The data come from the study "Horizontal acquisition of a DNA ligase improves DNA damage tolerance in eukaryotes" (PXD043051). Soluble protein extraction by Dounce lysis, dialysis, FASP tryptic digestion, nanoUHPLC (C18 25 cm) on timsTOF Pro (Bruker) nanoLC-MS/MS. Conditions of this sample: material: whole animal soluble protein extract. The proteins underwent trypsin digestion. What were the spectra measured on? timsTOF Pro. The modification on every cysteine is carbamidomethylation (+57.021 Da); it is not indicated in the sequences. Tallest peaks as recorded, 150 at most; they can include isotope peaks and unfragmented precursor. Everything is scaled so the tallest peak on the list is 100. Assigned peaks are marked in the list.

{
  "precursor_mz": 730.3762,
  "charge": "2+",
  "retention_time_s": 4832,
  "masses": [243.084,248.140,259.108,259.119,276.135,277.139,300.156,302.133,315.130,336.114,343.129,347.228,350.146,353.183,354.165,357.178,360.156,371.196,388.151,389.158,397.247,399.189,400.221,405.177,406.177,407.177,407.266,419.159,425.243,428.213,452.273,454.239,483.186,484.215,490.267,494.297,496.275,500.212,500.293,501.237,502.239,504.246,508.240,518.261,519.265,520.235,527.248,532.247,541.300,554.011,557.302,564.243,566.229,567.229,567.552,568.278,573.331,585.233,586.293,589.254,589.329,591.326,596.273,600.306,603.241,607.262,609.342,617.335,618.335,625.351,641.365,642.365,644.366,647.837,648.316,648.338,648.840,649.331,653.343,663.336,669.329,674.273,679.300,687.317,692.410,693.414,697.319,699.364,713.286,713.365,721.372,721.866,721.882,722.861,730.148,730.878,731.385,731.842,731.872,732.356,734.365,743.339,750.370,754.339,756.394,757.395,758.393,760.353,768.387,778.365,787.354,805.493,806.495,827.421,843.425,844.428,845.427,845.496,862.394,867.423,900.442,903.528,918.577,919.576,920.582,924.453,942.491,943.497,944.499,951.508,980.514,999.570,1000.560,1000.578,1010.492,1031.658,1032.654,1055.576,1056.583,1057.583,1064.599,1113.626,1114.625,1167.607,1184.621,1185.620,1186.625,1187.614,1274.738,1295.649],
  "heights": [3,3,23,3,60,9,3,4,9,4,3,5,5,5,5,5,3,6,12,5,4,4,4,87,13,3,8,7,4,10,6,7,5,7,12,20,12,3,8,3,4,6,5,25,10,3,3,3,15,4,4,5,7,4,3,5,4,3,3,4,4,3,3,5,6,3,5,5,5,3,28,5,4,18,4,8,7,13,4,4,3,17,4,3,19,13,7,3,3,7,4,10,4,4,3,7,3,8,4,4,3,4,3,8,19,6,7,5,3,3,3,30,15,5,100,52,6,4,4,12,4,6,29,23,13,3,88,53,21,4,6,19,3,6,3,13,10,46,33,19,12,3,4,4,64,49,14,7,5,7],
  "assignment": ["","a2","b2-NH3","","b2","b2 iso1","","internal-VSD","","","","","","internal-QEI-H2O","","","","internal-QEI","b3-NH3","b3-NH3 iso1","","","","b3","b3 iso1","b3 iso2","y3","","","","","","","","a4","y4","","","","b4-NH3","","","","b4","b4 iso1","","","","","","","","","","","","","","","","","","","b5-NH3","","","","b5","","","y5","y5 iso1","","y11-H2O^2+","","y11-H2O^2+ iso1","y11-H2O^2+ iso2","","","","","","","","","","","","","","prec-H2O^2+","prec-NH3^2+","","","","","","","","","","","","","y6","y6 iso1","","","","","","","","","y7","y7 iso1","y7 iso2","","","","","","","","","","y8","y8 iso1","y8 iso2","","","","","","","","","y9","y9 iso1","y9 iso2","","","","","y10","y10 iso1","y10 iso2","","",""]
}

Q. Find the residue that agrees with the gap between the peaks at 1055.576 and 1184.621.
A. The difference is 129.045, which corresponds to glutamate (E), residue mass 129.043.

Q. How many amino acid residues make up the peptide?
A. Peptide length = 12 residues.

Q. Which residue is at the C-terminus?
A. Lysine [K].

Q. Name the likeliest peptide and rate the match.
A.
#1 FQEIVSDFSFLK	confident, 99%
Further peaks fit a co-eluting peptide: IADQIILYQIIR (2+, m/z 729.94): 300.156: b3; 428.213: b4; 541.300: b5; 692.410: y5; 805.493: y6; 918.577: y7; 1031.658: y8